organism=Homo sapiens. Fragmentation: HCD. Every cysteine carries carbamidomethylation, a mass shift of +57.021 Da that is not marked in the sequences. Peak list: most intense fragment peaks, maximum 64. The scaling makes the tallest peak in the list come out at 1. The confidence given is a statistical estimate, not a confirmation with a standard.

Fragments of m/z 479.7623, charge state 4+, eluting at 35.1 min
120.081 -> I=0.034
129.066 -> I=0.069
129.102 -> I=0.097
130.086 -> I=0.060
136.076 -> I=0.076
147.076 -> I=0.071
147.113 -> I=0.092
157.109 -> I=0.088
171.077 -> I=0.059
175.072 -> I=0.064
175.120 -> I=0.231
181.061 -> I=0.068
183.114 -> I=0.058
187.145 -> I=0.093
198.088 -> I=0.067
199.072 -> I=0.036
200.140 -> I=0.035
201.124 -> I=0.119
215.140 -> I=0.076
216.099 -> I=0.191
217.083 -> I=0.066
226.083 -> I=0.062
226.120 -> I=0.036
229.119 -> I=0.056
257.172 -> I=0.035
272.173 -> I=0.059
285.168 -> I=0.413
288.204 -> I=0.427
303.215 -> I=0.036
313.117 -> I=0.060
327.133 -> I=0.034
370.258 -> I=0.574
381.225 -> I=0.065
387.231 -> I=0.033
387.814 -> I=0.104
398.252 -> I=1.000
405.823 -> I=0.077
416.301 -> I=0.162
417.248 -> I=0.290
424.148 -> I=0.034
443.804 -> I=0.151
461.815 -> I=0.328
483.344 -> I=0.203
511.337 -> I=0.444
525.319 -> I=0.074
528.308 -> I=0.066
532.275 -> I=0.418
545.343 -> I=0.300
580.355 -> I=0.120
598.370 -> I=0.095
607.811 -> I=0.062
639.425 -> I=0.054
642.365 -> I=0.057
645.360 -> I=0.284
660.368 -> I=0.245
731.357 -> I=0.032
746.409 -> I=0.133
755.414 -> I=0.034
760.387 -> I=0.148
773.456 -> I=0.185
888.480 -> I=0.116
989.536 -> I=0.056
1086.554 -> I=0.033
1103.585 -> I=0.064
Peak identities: 129.102 [y1-H2O+]; 130.086 [y1-NH3+]; 147.076 [int(SS-CO)]; 147.113 [y1+]; 175.072 [int(SS)]; 183.114 [int(LS-H2O)]; 198.088 [int(SQ-H2O)]; 199.072 [int(TD-H2O)]; 200.140 [y3-NH3++]; 201.124 [int(LS)]; 216.099 [int(SQ)]; 217.083 [int(TD)]; 229.119 [int(DL)]; 257.172 [a2+]; 285.168 [b2+]; 303.215 [y2+]; 370.258 [a3+]; 381.225 [b3-NH3+]; 387.231 [y6++]; 398.252 [b3+]; 416.301 [y3+]; 483.344 [a4+]; 511.337 [b4+]; 545.343 [y4+]; 580.355 [b5-H2O+]; 598.370 [b5+]; 607.811 [y10-NH3++]; 642.365 [y5-H2O+]; 660.368 [y5+]; 773.456 [y6+]; 888.480 [y7+]; 989.536 [y8+]; 1086.554 [y9-NH3+]
Putative IDs:
#1 RQLLSSQNTDLDELRK | confident, 99%
PTMs: none
Formula: C79H138N26O29
Calculated mass: 1915.0123 Da
Intensity explained: 58%
Precursor neutral mass: 1915.020 Da
Order not shown by the fragments: R1-Q2, S6-N8